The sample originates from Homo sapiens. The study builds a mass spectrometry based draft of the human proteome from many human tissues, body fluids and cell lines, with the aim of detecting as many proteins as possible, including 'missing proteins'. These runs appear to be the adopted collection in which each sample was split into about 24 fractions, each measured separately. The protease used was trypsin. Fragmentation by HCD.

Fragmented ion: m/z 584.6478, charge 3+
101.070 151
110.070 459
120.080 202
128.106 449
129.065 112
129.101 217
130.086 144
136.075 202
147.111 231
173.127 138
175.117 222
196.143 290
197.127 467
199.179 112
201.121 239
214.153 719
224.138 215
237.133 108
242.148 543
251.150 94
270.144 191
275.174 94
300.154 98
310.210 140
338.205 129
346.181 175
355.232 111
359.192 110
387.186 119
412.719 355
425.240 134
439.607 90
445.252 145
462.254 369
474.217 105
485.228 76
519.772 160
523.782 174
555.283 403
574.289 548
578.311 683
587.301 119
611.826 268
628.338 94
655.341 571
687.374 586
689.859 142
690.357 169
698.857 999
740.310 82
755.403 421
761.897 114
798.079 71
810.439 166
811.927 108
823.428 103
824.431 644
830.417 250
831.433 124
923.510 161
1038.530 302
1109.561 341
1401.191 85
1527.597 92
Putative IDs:
1. QLISSLADVHIEVGNR with an M+1 precursor (fairly confident)
Mods: none
Chemical formula: C75H127N23O25
Intensity explained: 72%
Cleavages seen: 13 of 15
Order not shown by the fragments: Q1-L2, G14-N15
Peaks accounted for:
| m/z | ion |
|---|---|
| 101.070 | a1 |
| 110.070 | immonium H |
| 173.127 | int IS-CO |
| 175.117 | y1 |
| 201.121 | int IS |
| 214.153 | a2 |
| 224.138 | b2-H2O |
| 237.133 | int VH |
| 242.148 | b2 |
| 251.150 | int HI |
| 300.154 | int LAD |
| 338.205 | b3-NH3 |
| 346.181 | y3 |
| 355.232 | b3 |
| 359.192 | int SSLA |
| 387.186 | int SLAD |
| 412.719 | y7++ |
| 425.240 | b4-NH3 |
| 445.252 | y4 |
| 462.254 | y8++ |
| 519.772 | y9++ |
| 523.782 | b10-H2O++ |
| 555.283 | y10++ |
| 574.289 | y5 |
| 578.311 | p-H2O+++ |
| 611.826 | y11++ |
| 655.341 | y12++ |
| 687.374 | y6 |
| 689.859 | y13-H2O++ |
| 690.357 | y13-H2O++ M+1 |
| 698.857 | y13++ |
| 755.403 | y14++ |
| 810.439 | b8-H2O |
| 824.431 | y7 |
| 923.510 | y8 |
| 1038.530 | y9 |
| 1109.561 | y10 |